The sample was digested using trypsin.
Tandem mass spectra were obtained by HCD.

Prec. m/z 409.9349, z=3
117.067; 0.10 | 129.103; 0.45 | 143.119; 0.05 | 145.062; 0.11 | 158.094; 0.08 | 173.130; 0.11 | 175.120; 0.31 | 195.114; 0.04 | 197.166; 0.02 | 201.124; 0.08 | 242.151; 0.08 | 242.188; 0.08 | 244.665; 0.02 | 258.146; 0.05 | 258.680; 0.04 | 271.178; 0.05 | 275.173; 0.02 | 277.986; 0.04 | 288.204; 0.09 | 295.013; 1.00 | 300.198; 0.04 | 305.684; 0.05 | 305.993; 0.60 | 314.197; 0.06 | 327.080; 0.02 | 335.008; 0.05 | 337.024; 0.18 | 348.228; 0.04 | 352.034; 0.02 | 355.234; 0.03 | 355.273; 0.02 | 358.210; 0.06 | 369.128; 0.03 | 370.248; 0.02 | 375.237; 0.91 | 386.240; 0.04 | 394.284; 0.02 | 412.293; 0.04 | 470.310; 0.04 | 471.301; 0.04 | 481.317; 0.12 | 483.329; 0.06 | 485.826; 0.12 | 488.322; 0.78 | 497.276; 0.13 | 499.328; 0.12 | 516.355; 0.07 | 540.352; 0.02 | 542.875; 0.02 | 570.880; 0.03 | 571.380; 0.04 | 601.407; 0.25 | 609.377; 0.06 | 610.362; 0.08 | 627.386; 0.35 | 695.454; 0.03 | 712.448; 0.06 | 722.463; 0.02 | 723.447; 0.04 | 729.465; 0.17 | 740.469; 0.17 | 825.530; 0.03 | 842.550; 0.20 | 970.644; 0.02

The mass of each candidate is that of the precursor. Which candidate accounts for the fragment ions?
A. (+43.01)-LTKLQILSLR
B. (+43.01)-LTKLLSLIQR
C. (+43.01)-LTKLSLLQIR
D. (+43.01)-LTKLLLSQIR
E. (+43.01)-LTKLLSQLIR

The answer is A, (+43.01)-LTKLQILSLR. Tally of matched b and y ions: 16 for A, 8 for B, 9 for C, 9 for D and 9 for E.

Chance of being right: 99%
Ions assigned: 175.12 [y1], 288.20 [y2], 375.24 [y3], 488.32 [y4], 244.67 [y4^2+], 601.41 [y5], 729.47 [y6], 842.55 [y7], 970.64 [y8], 485.83 [y8^2+], 258.15 [b2], 386.24 [b3], 499.33 [b4], 627.39 [b5], 314.20 [b5^2+], 740.47 [b6], 158.09 [y1-17], 271.18 [y2-17], 358.21 [y3-17], 470.31 [y4-18], 825.53 [y7-17], 481.32 [b4-18], 609.38 [b5-18], 610.36 [b5-17], 305.68 [b5-17^2+], 722.46 [b6-18], 723.45 [b6-17], 129.10 [a1], 173.13 [internal-LS-28], 201.12 [internal-LS], 242.15 [internal-LQ], 242.19 [internal-KL], 355.23 [internal-LQI], 370.25 [internal-KLQ], 483.33 [internal-KLQI]